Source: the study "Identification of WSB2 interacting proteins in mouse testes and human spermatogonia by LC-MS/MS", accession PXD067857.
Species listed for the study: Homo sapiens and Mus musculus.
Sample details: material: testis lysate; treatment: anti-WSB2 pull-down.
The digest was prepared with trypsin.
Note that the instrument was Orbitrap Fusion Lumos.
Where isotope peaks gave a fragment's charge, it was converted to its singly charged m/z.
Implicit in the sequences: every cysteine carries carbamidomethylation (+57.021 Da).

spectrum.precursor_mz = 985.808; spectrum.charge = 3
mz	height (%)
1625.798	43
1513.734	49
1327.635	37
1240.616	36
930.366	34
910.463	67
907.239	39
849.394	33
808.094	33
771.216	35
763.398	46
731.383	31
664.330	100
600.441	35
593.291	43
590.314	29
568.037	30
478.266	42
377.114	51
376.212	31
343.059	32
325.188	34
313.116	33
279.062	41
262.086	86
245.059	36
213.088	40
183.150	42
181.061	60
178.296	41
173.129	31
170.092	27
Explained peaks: y3 478.266 | y4 593.291 | y5 664.330 | y6 763.398 | y7 910.463 | y10 1240.616 | y11 1327.635 | y14 1625.798 | b2 262.086 | b3 377.114 | b8 930.366 | b2-NH3 245.059 | b3-CH4SO 313.116 | internal-DP 213.088 | internal-PLN 325.188
Candidate: NM[Oxidation]DPLNDNVTSLLNASSDKFVADLW[Dioxidation]K
ID confidence: 40%
Other possibilities: none close
Measured neutral mass: 2954.402 Da